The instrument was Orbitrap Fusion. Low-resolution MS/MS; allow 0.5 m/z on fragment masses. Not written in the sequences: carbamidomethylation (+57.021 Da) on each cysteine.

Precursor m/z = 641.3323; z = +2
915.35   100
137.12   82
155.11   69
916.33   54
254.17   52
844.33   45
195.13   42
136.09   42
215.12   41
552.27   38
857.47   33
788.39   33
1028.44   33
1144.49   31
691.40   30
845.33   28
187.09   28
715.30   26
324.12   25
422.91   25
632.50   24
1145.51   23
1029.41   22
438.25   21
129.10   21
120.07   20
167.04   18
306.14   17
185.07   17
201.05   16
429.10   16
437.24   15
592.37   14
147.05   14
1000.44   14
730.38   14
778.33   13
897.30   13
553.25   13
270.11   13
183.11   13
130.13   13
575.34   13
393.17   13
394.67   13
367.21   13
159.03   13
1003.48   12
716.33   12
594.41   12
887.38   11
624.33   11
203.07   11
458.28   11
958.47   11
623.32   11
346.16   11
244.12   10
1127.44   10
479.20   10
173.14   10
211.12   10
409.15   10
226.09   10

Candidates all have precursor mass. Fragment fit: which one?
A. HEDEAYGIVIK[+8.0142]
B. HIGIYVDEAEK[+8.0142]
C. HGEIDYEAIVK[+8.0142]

C, namely HGEIDYEAIVK[+8.0142]. Matched b and y ions: 6 for A, 3 for B and 18 for C.

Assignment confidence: 0.99
Annotated peaks: 136.09 is imm Y, 137.12 is y1-H2O, 155.11 is y1, 167.04 is a2, 195.13 is b2, 254.17 is y2, 306.14 is b3-H2O, 324.12 is b3, 367.21 is y3, 409.15 is a4, 437.24 is b4, 438.25 is y4, 458.28 is b8 2+, 552.27 is b5, 553.25 is b5 isotope, 632.50 is precursor-H2O 2+, 715.30 is b6, 716.33 is b6 isotope, 730.38 is y6, 844.33 is b7, 887.38 is a8, 897.30 is b8-H2O, 915.35 is b8, 916.33 is b8 isotope, 958.47 is y8, 1000.44 is a9, 1028.44 is b9, 1029.41 is b9 isotope, 1127.44 is b10, 1144.49 is y10, 1145.51 is y10 isotope